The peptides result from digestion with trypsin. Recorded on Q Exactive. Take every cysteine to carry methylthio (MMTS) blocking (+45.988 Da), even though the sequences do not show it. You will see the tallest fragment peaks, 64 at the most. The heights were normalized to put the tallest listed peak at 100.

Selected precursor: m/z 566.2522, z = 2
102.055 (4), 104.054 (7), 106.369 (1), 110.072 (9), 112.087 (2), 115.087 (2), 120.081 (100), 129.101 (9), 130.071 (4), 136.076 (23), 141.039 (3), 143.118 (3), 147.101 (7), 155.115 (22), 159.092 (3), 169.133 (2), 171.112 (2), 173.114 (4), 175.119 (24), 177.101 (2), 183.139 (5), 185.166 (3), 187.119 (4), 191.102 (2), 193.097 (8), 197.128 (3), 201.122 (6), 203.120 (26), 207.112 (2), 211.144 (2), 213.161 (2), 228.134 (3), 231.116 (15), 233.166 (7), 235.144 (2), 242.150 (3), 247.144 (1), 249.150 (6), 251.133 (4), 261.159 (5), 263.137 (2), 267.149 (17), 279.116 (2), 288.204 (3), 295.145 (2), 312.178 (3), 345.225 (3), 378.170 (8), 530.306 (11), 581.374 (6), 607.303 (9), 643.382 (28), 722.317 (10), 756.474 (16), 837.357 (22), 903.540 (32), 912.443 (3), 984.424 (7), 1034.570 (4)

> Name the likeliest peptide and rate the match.
FFDDLCAVR
Confidence in the match: very high
Other possibilities: none

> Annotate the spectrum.
112.09: imm R-NH3; 120.08: imm F; 175.12: y1; 267.15: a2; 295.15: b2; 345.23: y3; 607.30: y5; 837.36: y7; 984.42: y8

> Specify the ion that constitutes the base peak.
m/z 120.081 = imm F; the immonium ion of phenylalanine.